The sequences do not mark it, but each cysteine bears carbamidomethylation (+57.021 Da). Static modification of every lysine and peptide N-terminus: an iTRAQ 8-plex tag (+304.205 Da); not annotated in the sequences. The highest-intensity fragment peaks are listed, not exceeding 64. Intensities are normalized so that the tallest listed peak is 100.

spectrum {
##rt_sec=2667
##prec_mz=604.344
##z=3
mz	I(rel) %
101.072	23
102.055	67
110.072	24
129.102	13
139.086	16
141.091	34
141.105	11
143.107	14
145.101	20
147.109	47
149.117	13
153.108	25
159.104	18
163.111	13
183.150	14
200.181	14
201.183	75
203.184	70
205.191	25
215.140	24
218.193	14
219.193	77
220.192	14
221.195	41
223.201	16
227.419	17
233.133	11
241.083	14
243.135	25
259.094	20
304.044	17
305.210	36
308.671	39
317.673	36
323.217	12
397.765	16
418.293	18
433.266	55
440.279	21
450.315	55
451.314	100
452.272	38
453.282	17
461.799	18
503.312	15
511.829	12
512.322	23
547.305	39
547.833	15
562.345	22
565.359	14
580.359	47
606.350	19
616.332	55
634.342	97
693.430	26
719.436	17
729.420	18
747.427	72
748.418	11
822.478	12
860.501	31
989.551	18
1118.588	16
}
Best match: QNSIIEELEK - probable, 90%
Modified residues: only the fixed ones; Formula: C65[13C]14H135N19[15N]2O26; Calculated mass: 1810.0298 Da; Explained intensity: 39%; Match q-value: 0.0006
Peaks accounted for:
  102.055 E immonium
  305.210 cleaved tag
  433.266 b1
  451.314 y1
  547.305 b2
  562.345 y2-H2O
  580.359 y2
  606.350 a3
  616.332 b3-H2O
  634.342 b3
  693.430 y3
  729.420 b4-H2O
  747.427 b4
  822.478 y4
  860.501 b5
  989.551 b6
  1118.588 b7

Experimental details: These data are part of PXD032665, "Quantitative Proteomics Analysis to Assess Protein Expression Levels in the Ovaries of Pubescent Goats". Sample from Capra hircus. Experimental condition: strain: Anhui white goat; material: ovary; itraq mix: prepubertal and pubertal ovaries. Digest: trypsin. Instrument: Q Exactive HF.